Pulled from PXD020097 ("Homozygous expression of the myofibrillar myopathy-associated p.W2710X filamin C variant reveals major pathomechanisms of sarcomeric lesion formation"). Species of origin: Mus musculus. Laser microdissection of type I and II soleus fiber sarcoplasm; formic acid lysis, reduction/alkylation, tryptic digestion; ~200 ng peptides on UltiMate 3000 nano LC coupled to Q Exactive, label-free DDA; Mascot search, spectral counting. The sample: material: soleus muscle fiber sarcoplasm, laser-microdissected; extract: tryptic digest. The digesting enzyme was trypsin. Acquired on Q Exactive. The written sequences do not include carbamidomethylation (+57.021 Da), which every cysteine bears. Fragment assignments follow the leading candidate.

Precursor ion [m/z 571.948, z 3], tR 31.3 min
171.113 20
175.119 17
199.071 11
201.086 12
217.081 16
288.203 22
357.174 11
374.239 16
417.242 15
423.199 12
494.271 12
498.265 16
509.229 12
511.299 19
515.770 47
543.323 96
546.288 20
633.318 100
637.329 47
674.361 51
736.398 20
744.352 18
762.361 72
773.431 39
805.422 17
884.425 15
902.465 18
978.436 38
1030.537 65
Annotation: 175.12 -> y1 | 288.20 -> y2 | 417.24 -> y3 | 546.29 -> y4 | 633.32 -> y5 | 762.36 -> y6 | 978.44 -> y8 | 637.33 -> b5 | 736.40 -> b6 | 744.35 -> y6-18 | 805.42 -> b7-18 | 199.07 -> internal-SE-18 | 217.08 -> internal-SE | 494.27 -> internal-HEKV
Peptide: [Formyl]-ITHEKVSEESEELR - weak; ITHEK[Formyl]VSEESEELR - weak
The fragments leave the site open.
Protein match: Titin (Ttn, A2ASS6)
Organism: Mus musculus